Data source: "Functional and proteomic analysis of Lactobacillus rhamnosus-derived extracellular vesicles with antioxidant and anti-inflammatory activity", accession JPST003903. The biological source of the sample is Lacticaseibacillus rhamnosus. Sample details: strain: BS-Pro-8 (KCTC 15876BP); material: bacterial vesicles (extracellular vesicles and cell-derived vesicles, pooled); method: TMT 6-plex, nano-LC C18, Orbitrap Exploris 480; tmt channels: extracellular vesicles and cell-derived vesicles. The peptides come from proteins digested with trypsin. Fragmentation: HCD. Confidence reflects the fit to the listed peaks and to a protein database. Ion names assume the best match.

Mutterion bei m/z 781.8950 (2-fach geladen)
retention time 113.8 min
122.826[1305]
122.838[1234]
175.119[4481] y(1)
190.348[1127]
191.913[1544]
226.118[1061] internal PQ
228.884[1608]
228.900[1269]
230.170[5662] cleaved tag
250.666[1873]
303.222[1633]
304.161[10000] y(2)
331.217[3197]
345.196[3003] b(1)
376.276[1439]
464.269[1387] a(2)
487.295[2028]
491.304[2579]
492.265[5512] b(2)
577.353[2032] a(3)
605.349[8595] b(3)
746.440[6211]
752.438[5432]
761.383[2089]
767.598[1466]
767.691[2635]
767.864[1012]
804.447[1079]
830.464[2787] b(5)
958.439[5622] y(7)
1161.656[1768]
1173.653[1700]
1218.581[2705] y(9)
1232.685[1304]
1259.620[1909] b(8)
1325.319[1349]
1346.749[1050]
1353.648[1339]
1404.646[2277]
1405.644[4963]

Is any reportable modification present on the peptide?
Affirmative: a TMT 6/10/11-plex tag on the N-terminus.

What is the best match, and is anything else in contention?
[+229.1629]-DFLPQWQDER
ID confidence: 0.99

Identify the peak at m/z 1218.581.
What appears at m/z 1218.581 is y(9), namely the last 9 residues (FLPQWQDER), charge 1+.

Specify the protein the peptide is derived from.
biotin carboxylase (BWR10_10080, A0AAC9LY25), residues 442 to 451; number of other genes with the same peptide: 4.